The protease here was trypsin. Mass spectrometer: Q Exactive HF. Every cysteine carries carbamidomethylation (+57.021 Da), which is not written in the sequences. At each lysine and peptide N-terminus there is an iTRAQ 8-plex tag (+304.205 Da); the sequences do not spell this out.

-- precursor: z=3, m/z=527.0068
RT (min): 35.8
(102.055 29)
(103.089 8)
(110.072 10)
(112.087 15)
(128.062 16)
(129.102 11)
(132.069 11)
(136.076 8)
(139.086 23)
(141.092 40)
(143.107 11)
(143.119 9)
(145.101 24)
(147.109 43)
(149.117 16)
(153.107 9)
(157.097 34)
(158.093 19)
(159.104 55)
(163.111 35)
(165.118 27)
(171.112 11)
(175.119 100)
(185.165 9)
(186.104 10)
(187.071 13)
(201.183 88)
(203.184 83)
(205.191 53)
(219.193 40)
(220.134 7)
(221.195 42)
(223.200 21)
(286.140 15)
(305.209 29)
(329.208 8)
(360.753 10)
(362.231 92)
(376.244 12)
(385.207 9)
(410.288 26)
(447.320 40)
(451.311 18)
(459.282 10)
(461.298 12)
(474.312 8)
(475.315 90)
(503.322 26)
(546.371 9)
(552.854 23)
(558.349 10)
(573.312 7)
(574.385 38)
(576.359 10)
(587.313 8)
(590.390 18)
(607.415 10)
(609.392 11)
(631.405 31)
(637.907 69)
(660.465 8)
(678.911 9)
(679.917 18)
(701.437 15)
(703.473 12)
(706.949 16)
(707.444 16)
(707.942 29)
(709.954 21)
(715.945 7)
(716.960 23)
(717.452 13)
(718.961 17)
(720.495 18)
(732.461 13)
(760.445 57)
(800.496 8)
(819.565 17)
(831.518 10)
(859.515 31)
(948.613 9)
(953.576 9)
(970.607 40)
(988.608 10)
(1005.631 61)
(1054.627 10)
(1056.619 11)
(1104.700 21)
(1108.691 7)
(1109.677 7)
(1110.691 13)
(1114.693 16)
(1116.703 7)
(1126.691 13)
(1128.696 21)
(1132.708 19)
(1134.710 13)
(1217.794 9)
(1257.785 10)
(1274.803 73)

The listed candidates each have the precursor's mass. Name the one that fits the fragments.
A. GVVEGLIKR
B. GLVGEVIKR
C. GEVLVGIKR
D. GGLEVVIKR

Pick B, GLVGEVIKR. In terms of matched b and y ions, the counts are 9 for A, 19 for B, 8 for C and 11 for D.

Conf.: 99%
Matched peaks: 102.055 is imm. E | 112.087 is imm. R-NH3 | 158.093 is y1-NH3 | 175.119 is y1 | 286.140 is int(VGE) | 305.209 is intact tag | 360.753 is y3 2+ | 362.231 is b1 | 385.207 is int(VGEV) | 410.288 is y4 2+ | 447.320 is a2 | 475.315 is b2 | 503.322 is y6 2+ | 552.854 is y7 2+ | 574.385 is b3 | 590.390 is y2-NH3 | 607.415 is y2 | 609.392 is y8 2+ | 631.405 is b4 | 703.473 is y3-NH3 | 720.495 is y3 | 760.445 is b5 | 819.565 is y4 | 831.518 is a6 | 859.515 is b6 | 948.613 is y5 | 988.608 is y6-NH3 | 1005.631 is y6 | 1104.700 is y7 | 1217.794 is y8